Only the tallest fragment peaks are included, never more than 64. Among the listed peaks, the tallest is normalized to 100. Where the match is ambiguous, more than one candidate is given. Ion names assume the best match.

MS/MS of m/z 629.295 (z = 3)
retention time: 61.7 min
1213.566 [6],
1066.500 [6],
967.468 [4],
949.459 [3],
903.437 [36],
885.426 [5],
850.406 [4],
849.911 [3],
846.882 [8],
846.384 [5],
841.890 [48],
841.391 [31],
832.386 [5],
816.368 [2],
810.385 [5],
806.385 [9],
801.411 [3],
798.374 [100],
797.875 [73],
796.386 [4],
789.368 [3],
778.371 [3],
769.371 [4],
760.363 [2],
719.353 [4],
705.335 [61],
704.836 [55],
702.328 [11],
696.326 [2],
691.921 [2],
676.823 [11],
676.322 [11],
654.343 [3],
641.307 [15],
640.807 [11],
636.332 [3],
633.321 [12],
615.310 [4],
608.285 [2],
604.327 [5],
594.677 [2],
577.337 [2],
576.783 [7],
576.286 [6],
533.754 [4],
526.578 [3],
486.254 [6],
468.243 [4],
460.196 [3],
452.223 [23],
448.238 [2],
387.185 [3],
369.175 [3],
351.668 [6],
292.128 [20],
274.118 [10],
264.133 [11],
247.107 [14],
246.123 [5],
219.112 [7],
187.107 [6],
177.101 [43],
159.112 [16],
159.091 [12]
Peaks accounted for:
798.374: y15++ isotope
797.875: y15++
705.335: y14++ isotope
704.836: y14++
841.890: y16++ isotope
177.101: a1+
841.391: y16++
452.223: y4+
292.128: b2+
641.307: y12++ isotope
159.091: Imm-W
640.807: y12++
676.823: y13++ isotope
264.133: a2+
676.322: y13++
274.118: b2-H2O+
576.783: y11++ isotope
576.286: y11++
810.385: y8+
832.386: y16-H2O++
460.196: b3-H2O+
949.459: y9-NH3+
789.368: y15-NH3++
696.326: y14-NH3++
Proposed peptide: (cam)-FSWGAEGQRPGFGYGGR
Assignment confidence: 0.75
Next best: none close

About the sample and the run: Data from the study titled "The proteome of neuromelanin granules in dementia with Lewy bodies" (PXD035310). Origin (species): Homo sapiens. Proteolysis: trypsin. These are HCD spectra acquired on Orbitrap Fusion Lumos.